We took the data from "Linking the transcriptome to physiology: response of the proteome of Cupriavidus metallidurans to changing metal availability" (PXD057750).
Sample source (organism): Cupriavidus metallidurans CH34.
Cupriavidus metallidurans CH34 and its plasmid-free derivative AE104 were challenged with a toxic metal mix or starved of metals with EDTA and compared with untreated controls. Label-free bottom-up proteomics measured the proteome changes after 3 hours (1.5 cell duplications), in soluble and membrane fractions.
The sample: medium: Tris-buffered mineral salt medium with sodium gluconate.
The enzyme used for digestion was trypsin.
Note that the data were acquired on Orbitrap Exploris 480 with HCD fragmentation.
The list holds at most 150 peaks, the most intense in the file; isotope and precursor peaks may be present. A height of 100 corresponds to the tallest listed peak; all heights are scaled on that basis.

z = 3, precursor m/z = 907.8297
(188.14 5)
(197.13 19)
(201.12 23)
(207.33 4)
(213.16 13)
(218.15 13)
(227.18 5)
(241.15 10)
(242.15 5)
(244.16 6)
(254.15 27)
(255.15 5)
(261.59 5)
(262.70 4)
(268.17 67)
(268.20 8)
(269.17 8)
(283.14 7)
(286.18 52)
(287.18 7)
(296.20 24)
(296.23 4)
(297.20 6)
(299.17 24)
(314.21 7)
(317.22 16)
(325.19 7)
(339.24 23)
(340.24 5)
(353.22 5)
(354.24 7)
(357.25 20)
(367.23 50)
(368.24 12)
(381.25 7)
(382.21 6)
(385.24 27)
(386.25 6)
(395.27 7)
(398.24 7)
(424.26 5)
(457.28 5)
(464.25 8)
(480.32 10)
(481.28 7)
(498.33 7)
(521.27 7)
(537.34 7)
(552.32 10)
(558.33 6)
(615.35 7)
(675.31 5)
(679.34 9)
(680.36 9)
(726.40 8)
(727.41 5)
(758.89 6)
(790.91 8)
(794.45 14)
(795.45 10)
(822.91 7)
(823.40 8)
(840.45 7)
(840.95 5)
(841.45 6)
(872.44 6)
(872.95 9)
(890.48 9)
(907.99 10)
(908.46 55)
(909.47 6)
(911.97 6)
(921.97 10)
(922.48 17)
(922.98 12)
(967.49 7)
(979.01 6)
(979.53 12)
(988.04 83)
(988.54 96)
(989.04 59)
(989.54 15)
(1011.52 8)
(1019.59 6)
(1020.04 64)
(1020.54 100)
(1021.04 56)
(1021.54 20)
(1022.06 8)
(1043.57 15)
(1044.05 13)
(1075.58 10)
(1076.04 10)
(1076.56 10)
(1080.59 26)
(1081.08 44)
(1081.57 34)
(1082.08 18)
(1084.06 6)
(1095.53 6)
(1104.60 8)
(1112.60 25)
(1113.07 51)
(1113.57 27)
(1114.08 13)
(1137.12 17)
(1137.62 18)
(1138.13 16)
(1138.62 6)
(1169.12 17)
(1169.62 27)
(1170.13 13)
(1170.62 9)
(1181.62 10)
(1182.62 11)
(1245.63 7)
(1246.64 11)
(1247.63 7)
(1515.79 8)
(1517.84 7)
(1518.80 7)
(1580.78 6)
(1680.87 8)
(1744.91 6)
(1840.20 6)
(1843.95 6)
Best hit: LATVLGQPVVVENRPGAGGNIGTGM[Oxidation]VAK - 0.99
Chemical formula: C117H201N35O37S
Theoretical neutral mass: 2720.4643 Da
Precursor error: +1.1 ppm
Explained intensity: 60%
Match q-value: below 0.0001
Protein: Extra-cytoplasmic Solute Receptor (bug, Q1LRT4)
Taxon: Cupriavidus metallidurans
Order not fixed by the main ion series: L1-T3, P8-V9, N13-R14, P15-I21, G22-T23, A27-K28
Assignments: y(21)²⁺ M+1 = 1020.54, y(21)-CH4SO²⁺ M+1 = 988.54, y(21)-CH4SO²⁺ = 988.04, b(3)-H2O = 268.17, y(21)²⁺ = 1020.04, y(21)-CH4SO²⁺ M+2 = 989.04, y(21)²⁺ M+2 = 1021.04, b(3) = 286.18, b(4)-H2O = 367.23, b(4) = 385.24, y(24)²⁺ M+1 = 1169.62, y(23)²⁺ = 1112.60, int. LGQ = 299.17, int. PVV = 296.20, y(2)-NH3 = 201.12, a(4) = 357.25, y(21)²⁺ M+3 = 1021.54, y(24)-CH4SO²⁺ M+1 = 1137.62, y(24)-CH4SO²⁺ = 1137.12, y(24)²⁺ = 1169.12, y(24)-CH4SO²⁺ M+2 = 1138.13, y(3) = 317.22, y(21)-CH4SO²⁺ M+3 = 989.54, y(2) = 218.15, y(24)²⁺ M+2 = 1170.13, y(14)-CH4SO M+1 = 1182.62, y(19)²⁺ = 921.97, b(5)-H2O = 480.32, y(14)-CH4SO = 1181.62, y(7) = 679.34, y(18)²⁺ M+1 = 872.95, y(24)²⁺ M+3 = 1170.62, y(21)-NH3²⁺ = 1011.52, y(16) = 1515.79, b(3)-H2O M+1 = 269.17, y(4) = 464.25, y(17)-CH4SO²⁺ = 790.91, int. TVL = 314.21, b(5) = 498.33, int. QPV = 325.19, y(17)²⁺ = 822.91, int. VLGQ = 398.24, b(6)-H2O = 537.34, b(3) M+1 = 287.18, int. PVVV = 395.27, int. GQP = 283.14, y(7)-CH4SO = 615.35, y(5) = 521.27, y(14) = 1245.63, y(24)-CH4SO²⁺ M+3 = 1138.62, y(6)-CH4SO = 558.33, b(4) M+1 = 386.25, int. GQPV = 382.21, y(18)²⁺ = 872.44, int. PVV M+1 = 297.20, y(22)²⁺ = 1084.06, y(5)-CH4SO = 457.28